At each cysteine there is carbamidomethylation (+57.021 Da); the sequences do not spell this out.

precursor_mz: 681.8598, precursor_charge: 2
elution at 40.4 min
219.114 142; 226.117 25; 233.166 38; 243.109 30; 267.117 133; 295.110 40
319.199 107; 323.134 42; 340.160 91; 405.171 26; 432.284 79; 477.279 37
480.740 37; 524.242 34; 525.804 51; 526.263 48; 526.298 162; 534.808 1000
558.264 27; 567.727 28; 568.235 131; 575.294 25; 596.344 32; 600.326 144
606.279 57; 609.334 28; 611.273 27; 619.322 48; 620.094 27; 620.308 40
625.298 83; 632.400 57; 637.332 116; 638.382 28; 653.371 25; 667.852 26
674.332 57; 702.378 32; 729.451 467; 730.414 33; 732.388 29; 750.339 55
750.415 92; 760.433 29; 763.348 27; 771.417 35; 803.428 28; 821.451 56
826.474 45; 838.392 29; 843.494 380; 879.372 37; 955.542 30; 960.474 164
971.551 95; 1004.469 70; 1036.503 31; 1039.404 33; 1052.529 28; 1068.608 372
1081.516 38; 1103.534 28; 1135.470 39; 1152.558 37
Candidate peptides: {"YMPQNPSLIATK": "99%"}
Molecular formula: C61H99N15O18S
Matched intensity: 63%
Bond coverage: 8 of 11
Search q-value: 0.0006
Order taken from the database: S7-L8, A10-K12
Annotated peaks: 319.199 is y3 | 432.284 is y4 | 632.400 is y6 | 729.451 is y7 | 843.494 is y8 | 971.551 is y9 | 1068.608 is y10 | 534.808 is y10(2+) | 600.326 is y11(2+) | 295.110 is b2 | 826.474 is y8-NH3 | 477.279 is y9-H2O(2+) | 525.804 is y10-H2O(2+) | 526.298 is y10-NH3(2+) | 267.117 is a2 | 226.117 is int. PQ | 243.109 is int. QN | 340.160 is int. PQN | 637.332 is int. PQNPSL

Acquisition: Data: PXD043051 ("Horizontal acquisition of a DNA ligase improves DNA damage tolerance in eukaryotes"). Taxon: Adineta vaga. Conditions of this sample: material: whole animal soluble protein extract. Proteolysis was carried out with trypsin. Acquisition was done on timsTOF Pro.